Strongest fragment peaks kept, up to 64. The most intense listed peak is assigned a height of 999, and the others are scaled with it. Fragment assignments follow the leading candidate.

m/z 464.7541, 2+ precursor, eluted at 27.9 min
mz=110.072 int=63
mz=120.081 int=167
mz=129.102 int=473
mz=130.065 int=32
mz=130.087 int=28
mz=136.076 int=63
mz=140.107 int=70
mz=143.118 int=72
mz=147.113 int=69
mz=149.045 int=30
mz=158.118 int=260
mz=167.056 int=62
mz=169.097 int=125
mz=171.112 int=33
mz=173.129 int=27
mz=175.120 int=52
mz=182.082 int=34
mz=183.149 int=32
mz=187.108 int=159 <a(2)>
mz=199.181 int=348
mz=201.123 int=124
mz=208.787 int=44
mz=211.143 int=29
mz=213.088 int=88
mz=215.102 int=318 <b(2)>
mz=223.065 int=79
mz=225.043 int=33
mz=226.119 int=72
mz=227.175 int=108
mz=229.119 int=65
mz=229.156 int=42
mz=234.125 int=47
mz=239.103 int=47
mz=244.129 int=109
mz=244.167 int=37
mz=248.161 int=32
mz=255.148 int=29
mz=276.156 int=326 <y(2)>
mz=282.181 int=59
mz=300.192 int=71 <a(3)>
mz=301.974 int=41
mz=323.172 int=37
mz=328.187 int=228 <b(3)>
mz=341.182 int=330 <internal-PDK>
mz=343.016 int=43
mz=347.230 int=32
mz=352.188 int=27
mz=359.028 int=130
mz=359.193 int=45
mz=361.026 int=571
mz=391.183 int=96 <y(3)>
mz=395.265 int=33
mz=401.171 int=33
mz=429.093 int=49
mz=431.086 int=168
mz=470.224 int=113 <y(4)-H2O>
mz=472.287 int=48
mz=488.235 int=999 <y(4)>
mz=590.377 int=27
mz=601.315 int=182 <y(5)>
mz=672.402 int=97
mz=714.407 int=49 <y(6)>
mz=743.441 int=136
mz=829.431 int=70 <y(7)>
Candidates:
1) VDIIPDKE (confidence 99%)
Calculated mass: 927.4913 Da | Mass error: +2.5 ppm | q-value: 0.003 | Termini: one end was not made by the enzyme | Residues the ladder does not order: K7-E8

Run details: Protease used: trypsin. Spectra were acquired by HCD fragmentation; the instrument was Q Exactive.